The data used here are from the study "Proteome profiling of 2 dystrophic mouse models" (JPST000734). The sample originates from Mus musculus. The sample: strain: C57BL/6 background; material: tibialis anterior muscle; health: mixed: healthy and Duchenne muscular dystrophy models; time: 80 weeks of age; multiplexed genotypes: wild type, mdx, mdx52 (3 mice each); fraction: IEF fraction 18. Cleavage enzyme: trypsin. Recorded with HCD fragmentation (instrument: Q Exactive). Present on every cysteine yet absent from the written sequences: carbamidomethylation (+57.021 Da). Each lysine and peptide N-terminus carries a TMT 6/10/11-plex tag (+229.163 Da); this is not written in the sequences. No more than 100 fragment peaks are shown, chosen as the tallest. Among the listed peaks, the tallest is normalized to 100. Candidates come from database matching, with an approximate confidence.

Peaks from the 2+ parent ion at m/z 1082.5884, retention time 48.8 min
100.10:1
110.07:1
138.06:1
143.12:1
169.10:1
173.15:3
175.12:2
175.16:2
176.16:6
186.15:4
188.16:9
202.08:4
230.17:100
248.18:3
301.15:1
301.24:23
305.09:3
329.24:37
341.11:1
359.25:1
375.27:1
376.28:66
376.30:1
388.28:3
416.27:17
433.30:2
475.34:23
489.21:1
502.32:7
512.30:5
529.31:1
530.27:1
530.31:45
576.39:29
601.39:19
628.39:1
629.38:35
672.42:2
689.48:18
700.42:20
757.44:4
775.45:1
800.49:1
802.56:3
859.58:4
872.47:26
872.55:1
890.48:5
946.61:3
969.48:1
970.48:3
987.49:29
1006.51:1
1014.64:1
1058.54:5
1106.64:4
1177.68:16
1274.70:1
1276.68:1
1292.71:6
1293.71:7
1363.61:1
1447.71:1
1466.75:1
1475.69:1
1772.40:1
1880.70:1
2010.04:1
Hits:
* VSNVAGDN(deam)ACSGILTVK | 0.99
Elemental formula: C86[13C]8H160N22[15N]2O31S
Calculated mass: 2163.1611 Da
Error: +0.5 ppm
Intensity explained: 90%
Cleavages seen: 16 of 16
Observed mass: 2163.162 Da
Stretches of unproven order: none
Fragment assignments:
| m/z | ion |
|---|---|
| 376.28 | y1+ +K |
| 475.34 | y2+ +V |
| 576.39 | y3+ +T |
| 689.48 | y4+ +L |
| 802.56 | y5+ +I |
| 859.58 | y6+ +G |
| 946.61 | y7+ +S |
| 1106.64 | y8+ +C |
| 1177.68 | y9+ +A |
| 1292.71 | y10+ +N(deam) |
| 329.24 | b1+ +V |
| 416.27 | b2+ +S |
| 530.31 | b3+ +N |
| 629.38 | b4+ +V |
| 700.42 | b5+ +A |
| 757.44 | b6+ +G |
| 872.47 | b7+ +D |
| 987.49 | b8+ +N(deam) |
| 1058.54 | b9+ +A |
| 1475.69 | b13+ |
| 359.25 | y1-NH3+ |
| 1274.70 | y10-H2O+ |
| 512.30 | b3-H2O+ |
| 969.48 | b8-H2O+ |
| 301.24 | a1+ |
| 388.28 | a2+ |
| 502.32 | a3+ |
| 601.39 | a4+ |
| 672.42 | a5+ |
| 1447.71 | a13+ |
| 202.08 | SN internal |
| 301.15 | SNV internal |
| 305.09 | CSG internal |
| 230.17 | intact tag |
| 1293.71 | y10+ M+1 |